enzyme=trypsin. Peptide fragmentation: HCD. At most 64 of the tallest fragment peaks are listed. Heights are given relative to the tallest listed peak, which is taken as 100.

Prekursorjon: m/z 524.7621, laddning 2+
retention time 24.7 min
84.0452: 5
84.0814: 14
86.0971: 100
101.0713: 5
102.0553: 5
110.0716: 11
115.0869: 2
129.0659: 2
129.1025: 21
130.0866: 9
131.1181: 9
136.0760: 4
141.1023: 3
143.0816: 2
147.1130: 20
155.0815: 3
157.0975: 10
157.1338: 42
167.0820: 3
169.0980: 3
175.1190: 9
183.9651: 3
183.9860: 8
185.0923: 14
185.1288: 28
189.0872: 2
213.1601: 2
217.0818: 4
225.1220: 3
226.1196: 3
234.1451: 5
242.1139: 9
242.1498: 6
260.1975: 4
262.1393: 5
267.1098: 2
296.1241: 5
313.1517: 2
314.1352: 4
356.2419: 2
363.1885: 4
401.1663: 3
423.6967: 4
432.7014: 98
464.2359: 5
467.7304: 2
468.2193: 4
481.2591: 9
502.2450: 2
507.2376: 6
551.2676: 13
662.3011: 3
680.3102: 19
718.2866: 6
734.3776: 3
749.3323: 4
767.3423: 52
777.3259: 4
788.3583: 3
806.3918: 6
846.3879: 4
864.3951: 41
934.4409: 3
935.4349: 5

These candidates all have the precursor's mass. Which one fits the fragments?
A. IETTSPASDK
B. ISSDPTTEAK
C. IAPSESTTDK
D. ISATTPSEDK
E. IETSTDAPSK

The answer is C, IAPSESTTDK.

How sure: firm, 99%
Fragment annotation: {"imm L/I": 86.10, "y8++": 432.70, "y7": 767.34, "a2": 157.13, "y8": 864.40, "b2": 185.13, "y1-H2O": 129.10, "y1": 147.11, "y6": 680.31, "imm K-NH3": 84.08, "int(PS)": 185.09, "y5": 551.27, "int(PS-CO)": 157.10, "y1-NH3": 130.09, "imm E-H2O": 84.05, "y2": 262.14, "y4": 464.24, "imm E": 102.06, "int(PSE-H2O)": 296.12, "y9": 935.43, "y3": 363.19, "y7-H2O": 749.33, "int(PSE)": 314.14, "int(SE)": 217.08, "y9++": 468.22, "y8-H2O": 846.39, "y8-H2O++": 423.70, "int(AP-CO)": 141.10, "int(AP)": 169.10, "y6-H2O": 662.30, "int(PSES)": 401.17, "int(PS-H2O)": 167.08, "int(ST)": 189.09}